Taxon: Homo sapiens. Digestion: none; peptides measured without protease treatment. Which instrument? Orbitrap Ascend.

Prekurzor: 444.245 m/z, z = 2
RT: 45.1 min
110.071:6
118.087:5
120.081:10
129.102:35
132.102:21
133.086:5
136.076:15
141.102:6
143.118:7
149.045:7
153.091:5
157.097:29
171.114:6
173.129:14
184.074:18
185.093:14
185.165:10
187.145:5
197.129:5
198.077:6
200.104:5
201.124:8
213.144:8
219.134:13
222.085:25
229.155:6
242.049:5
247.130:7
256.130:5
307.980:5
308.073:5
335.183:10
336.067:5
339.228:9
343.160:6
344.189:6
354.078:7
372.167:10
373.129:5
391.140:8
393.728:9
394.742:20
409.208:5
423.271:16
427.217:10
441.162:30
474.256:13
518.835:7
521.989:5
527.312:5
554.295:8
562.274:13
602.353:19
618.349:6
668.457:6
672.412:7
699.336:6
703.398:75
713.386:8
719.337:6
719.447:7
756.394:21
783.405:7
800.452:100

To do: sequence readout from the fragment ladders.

The precursor's neutral mass is 886.475 Da, given m/z 444.245 and charge 2+.

Here is the y series, read from the C-terminus and starting from water plus a proton (19.018):
y1 132.102: +113.084 = L/I
y2 247.130: +115.028 = D
y? 474.256: +227.126 = a gap that may be A + R, or L/I + N, or Q + V (this step gives no order)
y? 602.353: +128.097 = K
y? 703.398: +101.045 = T
y? 800.452: +97.054 = P
Subtract the last y ion from the whole peptide (MH+): 87.03 = S

b ions read from the N-terminal end; the starting point is a proton (1.007):
b2 185.093: +184.086 = a gap that may be P + S (this step gives no order)
b? 527.312: +342.219 = an unassigned stretch
b? 756.394: +229.082 = a gap that may be D + N (this step gives no order)
From the final b ion to the whole peptide (MH+ minus water): 113.08 = L/I

Joining the ladders at b 527.312 and y 474.256: 113.08 = L/I
Joining the ladders at b 527.312 and y 247.130: 114.05 = tentatively N, or G + G

So far the sequence reads SPTKL[gap 114.05]DL, with masses in place of the unread parts. Read L as L or I.

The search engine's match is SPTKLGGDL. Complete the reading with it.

GG weighs 114.043, for the gap of 114.05.
The whole peptide comes to 886.476 Da, against 886.475 measured.

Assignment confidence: almost certain
Annotation: y(1) 132.102, a(2) 157.097, b(2) 185.093, y(2) 247.130, y(4)-H2O 343.160, y(5) 474.256, b(5) 527.312, y(6) 602.353, y(7) 703.398, b(8) 756.394, y(8) 800.452